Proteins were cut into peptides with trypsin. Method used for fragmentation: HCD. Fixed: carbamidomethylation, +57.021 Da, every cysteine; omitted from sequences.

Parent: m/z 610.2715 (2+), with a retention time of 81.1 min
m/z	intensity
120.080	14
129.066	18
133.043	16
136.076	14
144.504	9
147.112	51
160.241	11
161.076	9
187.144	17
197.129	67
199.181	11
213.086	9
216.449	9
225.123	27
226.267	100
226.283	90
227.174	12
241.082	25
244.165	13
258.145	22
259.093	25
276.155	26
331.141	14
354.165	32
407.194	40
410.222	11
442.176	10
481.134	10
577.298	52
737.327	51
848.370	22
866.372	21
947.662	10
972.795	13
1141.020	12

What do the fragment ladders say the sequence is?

Charge 2+ and m/z 610.2715 put the neutral mass of the precursor at 1218.528 Da.

y series, C-terminal residue first, counted from water plus a proton (19.018):
y1 147.112: +128.094 = K
y2 276.155: +129.043 = E
y3 407.194: +131.039 = M
y5 577.298: +170.104 = maybe A + V, or G + L/I; order not shown
y6 737.327: +160.029 = C(+57.02)
y7 866.372: +129.045 = E
What remains between the final y ion and the whole peptide (MH+)? 353.16 = unidentified residues

b series read N-terminus first; origin at a proton (1.007):
b(n) 225.123: +224.116 = unidentified residues
b(n) 354.165: +129.042 = E

Sequence with mass gaps: [224.116 Da]EEC[170.104 Da]MEK.

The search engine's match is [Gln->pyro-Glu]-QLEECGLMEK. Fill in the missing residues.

Gap 224.116 -> [Gln->pyro-Glu]-QL (224.116)
Gap 170.104 -> GL (170.106)
The peptide's calculated mass is 1218.526 Da.

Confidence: near certain, 99%
Fragment ions:
immonium C(cam): 133.043
y1: 147.112
a2: 197.129
b2: 225.123
internal EE-H2O: 241.082
y2-H2O: 258.145
internal EE: 259.093
y2: 276.155
internal CGL: 331.141
b3: 354.165
y3: 407.194
y5: 577.298
y6: 737.327
y7-H2O: 848.370
y7: 866.372